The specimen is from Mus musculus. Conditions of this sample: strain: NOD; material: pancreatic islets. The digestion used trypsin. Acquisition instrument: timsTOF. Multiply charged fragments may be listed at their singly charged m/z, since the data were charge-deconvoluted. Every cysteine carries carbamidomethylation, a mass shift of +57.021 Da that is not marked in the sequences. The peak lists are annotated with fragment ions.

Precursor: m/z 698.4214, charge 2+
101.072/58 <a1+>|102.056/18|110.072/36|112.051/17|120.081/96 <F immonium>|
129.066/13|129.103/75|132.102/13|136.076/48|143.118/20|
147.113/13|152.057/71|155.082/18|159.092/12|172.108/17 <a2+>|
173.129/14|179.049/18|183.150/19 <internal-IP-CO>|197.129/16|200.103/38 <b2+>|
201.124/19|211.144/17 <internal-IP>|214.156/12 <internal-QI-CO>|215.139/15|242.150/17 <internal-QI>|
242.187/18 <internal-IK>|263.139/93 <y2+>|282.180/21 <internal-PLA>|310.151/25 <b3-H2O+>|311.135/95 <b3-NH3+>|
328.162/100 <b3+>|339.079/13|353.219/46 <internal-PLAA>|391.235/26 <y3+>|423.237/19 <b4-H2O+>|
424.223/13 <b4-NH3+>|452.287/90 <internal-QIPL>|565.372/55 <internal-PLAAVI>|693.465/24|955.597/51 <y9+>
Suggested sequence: QAQIPLAAVIKPF
Assignment confidence: 0.85
Formula: C67H110N16O16; Calculated monoisotopic mass: 1394.8286 Da; Error: -0.2 ppm; Explained intensity: 66%; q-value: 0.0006; Protein match: SEC24 homolog D, COPII coat complex component (Sec24d, Q6NXL1); Position in protein: 328-340; Species: Mus musculus; Specificity: one end was not made by the enzyme